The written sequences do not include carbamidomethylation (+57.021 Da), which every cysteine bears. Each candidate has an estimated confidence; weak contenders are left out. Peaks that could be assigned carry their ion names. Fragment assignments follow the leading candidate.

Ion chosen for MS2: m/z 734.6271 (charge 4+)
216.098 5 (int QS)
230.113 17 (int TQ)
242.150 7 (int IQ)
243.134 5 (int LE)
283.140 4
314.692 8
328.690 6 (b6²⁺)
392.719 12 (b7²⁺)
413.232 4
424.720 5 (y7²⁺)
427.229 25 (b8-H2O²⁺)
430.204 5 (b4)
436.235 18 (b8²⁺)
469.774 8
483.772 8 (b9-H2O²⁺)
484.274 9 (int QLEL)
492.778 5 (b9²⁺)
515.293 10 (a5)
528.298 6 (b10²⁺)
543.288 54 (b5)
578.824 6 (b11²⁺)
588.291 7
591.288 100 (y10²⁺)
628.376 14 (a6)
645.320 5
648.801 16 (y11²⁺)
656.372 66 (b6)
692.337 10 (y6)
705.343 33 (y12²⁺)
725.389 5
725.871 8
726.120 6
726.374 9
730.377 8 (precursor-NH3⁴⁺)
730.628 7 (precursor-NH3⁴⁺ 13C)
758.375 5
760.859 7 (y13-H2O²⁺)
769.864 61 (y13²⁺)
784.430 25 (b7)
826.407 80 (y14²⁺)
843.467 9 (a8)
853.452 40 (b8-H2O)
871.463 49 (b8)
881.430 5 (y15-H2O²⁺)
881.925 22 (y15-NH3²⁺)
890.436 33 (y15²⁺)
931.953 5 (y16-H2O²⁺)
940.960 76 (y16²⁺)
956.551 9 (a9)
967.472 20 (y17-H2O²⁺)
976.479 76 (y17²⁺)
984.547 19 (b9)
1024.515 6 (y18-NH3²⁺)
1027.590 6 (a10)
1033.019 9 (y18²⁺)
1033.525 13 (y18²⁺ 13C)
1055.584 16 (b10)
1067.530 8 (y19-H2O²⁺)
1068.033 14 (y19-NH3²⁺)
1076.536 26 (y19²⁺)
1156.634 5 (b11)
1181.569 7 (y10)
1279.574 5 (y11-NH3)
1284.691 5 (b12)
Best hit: ARDSLIQSLATQLELDGFERGPFSER [99%]
Mods: none
Formula: C127H203N37O43
Monoisotopic mass: 2934.4835 Da
Mass error: -1.4 ppm
Matched intensity: 94%
Backbone bonds with an ion: 15 of 25
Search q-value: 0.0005
Source protein: DNA repair protein RAD50 (RAD50, Q92878)
Position in protein: 366-391
Protein's organism: Homo sapiens
Order not fixed by the main ion series: A1-S4, G17-E19, G21-R26

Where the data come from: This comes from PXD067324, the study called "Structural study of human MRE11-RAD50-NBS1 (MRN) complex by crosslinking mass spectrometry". Species of origin: Homo sapiens. Crosslinking mass spectrometry of purified recombinant human MRE11-RAD50-NBS1 (MRN) complex bound to DNA in the presence of ATM, to support cryo-EM structural models of DNA end sensing. One crosslinked gel sample was injected twice with two stepped collision energy settings. The sample: material: purified recombinant MRN complex with ATM and DNA; strain: Expi293F (expression host); treatment: BS3 crosslinking with 80 bp dsDNA, ATP and ATM; extract: in-gel trypsin digest. For digestion, trypsin was used. Spectrometer: Orbitrap Exploris 480. Multiply charged fragments may be listed at their singly charged m/z, since the data were charge-deconvoluted.